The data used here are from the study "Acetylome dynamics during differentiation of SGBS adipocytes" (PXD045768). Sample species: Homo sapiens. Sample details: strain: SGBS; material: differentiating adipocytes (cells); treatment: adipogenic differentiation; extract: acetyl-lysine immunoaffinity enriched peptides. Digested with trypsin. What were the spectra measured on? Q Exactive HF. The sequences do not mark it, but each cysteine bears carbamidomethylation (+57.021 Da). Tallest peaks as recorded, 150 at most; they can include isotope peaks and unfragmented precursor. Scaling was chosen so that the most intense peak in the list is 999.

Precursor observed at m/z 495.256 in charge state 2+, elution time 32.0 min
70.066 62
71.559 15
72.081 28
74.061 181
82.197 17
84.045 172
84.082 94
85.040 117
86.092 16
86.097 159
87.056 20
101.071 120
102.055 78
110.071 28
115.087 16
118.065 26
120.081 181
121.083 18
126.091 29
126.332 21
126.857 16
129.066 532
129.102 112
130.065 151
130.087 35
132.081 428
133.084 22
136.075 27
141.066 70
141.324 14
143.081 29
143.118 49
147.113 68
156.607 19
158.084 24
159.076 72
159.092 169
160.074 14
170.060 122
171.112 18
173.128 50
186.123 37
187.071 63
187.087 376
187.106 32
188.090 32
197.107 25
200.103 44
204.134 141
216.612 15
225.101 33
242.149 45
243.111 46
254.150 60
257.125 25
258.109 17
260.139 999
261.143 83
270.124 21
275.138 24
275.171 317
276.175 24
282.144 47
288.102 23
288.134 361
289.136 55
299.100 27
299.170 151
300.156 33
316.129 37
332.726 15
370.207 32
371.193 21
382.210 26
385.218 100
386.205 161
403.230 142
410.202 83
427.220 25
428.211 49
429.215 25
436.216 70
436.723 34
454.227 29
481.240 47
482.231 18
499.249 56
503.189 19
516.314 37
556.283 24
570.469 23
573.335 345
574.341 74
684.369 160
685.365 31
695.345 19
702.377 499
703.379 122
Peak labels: 147.113 y1, 204.134 y2, 275.171 y3, 403.230 y4, 516.314 y5, 573.335 y6, 702.377 y7, 288.134 b2, 129.102 y1-H2O, 130.087 y1-NH3, 186.123 y2-H2O, 187.106 y2-NH3, 385.218 y4-H2O, 386.205 y4-NH3, 684.369 y7-H2O, 436.216 y8-NH3++, 270.124 b2-H2O, 74.061 a1, 260.139 a2, 129.066 internal-AG, 143.118 internal-GI-CO, 159.076 internal-EG-CO, 171.112 internal-GI, 187.071 internal-EG, 200.103 internal-QA, 242.149 internal-IQ, 257.125 internal-QAG, 282.144 internal-EGI-H2O, 299.170 internal-GIQ, 300.156 internal-EGI, 316.129 internal-WE, 370.207 internal-GIQA, 428.211 internal-EGIQ, 84.045 E-H2O immonium, 84.082 K-NH3 immonium, 86.097 L/I immonium, 101.071 Q immonium, 102.055 E immonium, 159.092 W immonium, 261.143 a2 iso1, 276.175 y3 iso1, 289.136 b2 iso1, 429.215 internal-EGIQ iso1, 574.341 y6 iso1, 703.379 y7 iso1
Hits:
- TWEGIQAGK: 99%
PTMs: none
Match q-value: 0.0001
Source protein: Transaldolase (TALDO1, P37837)
Organism: Homo sapiens
Specificity: one end was not made by the enzyme
Order taken from the database: T1-W2